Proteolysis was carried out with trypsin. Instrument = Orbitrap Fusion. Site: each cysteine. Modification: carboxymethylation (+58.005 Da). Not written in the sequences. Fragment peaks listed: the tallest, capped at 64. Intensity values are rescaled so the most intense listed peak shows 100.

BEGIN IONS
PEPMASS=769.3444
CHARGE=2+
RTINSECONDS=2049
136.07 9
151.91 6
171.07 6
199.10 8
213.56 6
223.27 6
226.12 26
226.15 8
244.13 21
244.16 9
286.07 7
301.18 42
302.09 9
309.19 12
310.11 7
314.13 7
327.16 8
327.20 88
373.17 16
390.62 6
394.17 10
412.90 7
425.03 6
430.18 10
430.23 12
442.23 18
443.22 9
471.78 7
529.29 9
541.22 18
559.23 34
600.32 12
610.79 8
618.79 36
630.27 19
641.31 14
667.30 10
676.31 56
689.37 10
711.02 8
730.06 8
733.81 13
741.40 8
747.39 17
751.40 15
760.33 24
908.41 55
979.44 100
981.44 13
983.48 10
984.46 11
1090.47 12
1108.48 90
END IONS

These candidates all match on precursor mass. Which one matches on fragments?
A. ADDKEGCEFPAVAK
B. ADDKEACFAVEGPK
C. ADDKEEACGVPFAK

Answer: B

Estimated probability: 99%
Identified fragments: y2-H2O 226.15 | int DK 244.13 | y2 244.16 | y3 301.18 | b3 302.09 | int DKE 373.17 | b4 430.18 | y5 529.29 | b5-H2O 541.22 | b5 559.23 | y6 600.32 | y11^2 618.79 | b6 630.27 | y12-H2O^2 667.30 | y12^2 676.31 | y13^2 733.81 | y7 747.39 | prec-H2O^2 760.33 | y8 908.41 | y9 979.44 | y10-H2O 1090.47 | y10 1108.48